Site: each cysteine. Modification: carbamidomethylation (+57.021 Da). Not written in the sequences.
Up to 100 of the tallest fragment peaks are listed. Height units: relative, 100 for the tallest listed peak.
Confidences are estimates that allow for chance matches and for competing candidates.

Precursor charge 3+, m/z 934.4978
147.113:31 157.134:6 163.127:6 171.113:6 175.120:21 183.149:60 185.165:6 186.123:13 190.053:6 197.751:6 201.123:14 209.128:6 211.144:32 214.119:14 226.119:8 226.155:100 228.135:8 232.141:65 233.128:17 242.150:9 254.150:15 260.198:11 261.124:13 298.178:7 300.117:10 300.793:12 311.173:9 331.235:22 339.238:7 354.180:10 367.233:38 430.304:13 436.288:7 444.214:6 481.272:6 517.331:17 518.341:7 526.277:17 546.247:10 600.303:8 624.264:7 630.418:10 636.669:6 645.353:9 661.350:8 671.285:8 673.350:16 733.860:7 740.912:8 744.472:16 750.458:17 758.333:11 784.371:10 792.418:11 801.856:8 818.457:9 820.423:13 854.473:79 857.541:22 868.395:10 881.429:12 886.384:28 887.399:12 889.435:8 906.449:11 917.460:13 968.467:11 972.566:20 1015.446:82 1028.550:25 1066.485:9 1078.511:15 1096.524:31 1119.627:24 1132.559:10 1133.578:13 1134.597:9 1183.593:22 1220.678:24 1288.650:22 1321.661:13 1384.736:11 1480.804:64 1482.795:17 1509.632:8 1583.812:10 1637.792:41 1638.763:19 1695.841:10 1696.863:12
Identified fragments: 147.113 (y1+) | 260.198 (y2+) | 331.235 (y3+) | 430.304 (y4+) | 517.331 (y5+) | 630.418 (y6+) | 744.472 (y7+) | 857.541 (y8+) | 972.566 (y9+) | 1119.627 (y10+) | 1220.678 (y11+) | 1480.804 (y13+) | 740.912 (y13++) | 1183.593 (y20++) | 1288.650 (y22++) | 226.155 (b2+) | 436.288 (b4+) | 1321.661 (b11+) | 661.350 (b11++) | 209.128 (b2-NH3+) | 906.449 (b15-H2O++) | 339.238 (int(KPL)) | 624.264 (int(PYTFD)) | 758.333 (int(PYLCHS))
Candidates, best first: {"PKPLPYLCHSQPYTFDINLSVALK": 0.99}
Molecular formula: C131H201N31O35S
Mass error: +3.3 ppm
Measured neutral mass: 2800.472 Da
Cleavage: one end was not made by the enzyme
Order not shown by the fragments: P1-K2, P3-L4, P5-Q11, P12-Y13

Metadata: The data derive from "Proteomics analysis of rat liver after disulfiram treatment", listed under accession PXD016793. The specimen is from Rattus norvegicus. Sample conditions: strain: Sprague-Dawley; material: liver; treatment: disulfiram; dose: 100 mg/kg body weight; medium: standard diet; time: 12 weeks. The proteins were cleaved with trypsin. Mass spectrometer Q Exactive, fragmentation HCD.